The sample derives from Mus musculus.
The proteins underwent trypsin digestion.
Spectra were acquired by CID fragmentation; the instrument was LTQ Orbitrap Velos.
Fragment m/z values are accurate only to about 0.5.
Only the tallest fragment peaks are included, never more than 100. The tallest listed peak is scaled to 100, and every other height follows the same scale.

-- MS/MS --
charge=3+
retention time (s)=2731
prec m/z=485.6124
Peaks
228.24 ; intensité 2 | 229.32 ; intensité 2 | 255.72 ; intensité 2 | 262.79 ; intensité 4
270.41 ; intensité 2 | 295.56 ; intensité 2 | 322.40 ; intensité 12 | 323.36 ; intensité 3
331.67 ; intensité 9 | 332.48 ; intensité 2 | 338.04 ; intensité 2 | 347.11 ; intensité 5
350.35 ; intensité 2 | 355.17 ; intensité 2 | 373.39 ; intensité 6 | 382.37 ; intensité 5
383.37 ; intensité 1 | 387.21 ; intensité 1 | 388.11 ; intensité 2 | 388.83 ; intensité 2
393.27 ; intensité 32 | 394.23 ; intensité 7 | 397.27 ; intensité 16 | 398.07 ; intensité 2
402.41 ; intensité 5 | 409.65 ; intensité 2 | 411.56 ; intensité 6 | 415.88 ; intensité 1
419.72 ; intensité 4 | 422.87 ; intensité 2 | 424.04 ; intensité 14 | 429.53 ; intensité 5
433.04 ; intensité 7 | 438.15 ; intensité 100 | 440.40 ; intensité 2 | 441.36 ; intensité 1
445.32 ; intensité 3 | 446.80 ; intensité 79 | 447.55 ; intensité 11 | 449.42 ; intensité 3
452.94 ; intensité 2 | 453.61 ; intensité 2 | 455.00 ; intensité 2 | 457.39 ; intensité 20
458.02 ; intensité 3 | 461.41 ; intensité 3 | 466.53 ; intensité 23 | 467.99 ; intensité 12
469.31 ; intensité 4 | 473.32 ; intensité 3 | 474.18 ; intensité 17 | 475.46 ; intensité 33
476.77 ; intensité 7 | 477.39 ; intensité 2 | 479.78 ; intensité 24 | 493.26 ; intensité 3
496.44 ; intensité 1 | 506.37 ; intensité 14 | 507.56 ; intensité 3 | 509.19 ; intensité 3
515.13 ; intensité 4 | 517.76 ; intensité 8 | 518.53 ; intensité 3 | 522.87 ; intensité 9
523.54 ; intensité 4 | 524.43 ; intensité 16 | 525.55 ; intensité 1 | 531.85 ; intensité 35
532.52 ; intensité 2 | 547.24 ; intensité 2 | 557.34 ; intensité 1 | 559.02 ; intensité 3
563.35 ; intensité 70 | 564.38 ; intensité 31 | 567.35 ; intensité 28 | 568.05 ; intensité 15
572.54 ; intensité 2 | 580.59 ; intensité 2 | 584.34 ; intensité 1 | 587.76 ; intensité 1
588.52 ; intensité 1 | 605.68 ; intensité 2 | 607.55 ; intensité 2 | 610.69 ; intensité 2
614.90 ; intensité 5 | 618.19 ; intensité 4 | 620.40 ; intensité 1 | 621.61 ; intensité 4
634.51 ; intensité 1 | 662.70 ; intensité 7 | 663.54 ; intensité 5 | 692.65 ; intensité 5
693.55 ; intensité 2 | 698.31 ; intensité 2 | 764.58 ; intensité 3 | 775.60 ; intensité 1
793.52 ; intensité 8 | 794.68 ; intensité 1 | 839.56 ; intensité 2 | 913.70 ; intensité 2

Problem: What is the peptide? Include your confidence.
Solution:
#1 ARPQAPATVGLAFR: almost certain

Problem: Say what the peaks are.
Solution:
mz,ion
322.40,y2
393.27,y3
506.37,y4
563.35,y5
331.67,y6++
382.37,y7++
524.43,b5
793.52,b8
397.27,b8++
446.80,b9++
475.46,b10++
531.85,b11++
567.35,b12++
457.39,y9-H2O++
522.87,b11-H2O++
466.53,y9++ or b10-H2O++
479.78,parent-H2O+++
394.23,y3 isotope
507.56,y4 isotope
525.55,b5 isotope
564.38,y5 isotope
794.68,b8 isotope

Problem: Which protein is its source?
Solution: Elongin-B (Elob, P62869), residues 67 to 80.

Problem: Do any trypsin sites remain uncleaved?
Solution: No, none.

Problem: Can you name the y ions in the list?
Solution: y2, y3, y4, y5, y6 and y7.